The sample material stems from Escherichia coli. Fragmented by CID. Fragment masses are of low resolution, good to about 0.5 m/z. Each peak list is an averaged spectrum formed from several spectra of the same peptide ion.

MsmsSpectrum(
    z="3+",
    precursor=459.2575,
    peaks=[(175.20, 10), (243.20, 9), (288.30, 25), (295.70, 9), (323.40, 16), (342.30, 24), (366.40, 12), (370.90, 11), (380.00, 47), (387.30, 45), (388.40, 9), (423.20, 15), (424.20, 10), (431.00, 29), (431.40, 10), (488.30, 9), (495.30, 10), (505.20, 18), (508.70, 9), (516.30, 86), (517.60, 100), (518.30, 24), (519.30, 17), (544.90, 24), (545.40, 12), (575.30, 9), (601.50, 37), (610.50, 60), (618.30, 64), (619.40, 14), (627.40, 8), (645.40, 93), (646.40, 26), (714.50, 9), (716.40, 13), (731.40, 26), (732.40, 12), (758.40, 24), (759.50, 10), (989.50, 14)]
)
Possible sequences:
1. GVGQYLLEEVLR	secure, 99%
Calculated monoisotopic mass: 1374.7507 Da
Share of listed intensity explained: 86%
Residues the ladder does not order: G1-V2, G3-Q4
Fragment assignments: y8++ = 517.60, y5+ = 645.40, y4+ = 516.30, b6+ = 618.30, y10++ = 610.50, y6++ = 380.00, y3+ = 387.30, b11++ = 601.50, b8++ = 431.00, y5+ isotope = 646.40, b7+ = 731.40, y2+ = 288.30, b10++ = 544.90, b4+ = 342.30, y6+ = 758.40, b5+ = 505.20, y5++ = 323.40, b6+ isotope = 619.40, b9+ = 989.50, b7++ = 366.40, b7+ isotope = 732.40, y6-H2O++ = 370.90, y6+ isotope = 759.50, y1+ = 175.20, b9++ = 495.30, b5-NH3+ = 488.30, y3+ isotope = 388.40, y5-H2O+ = 627.40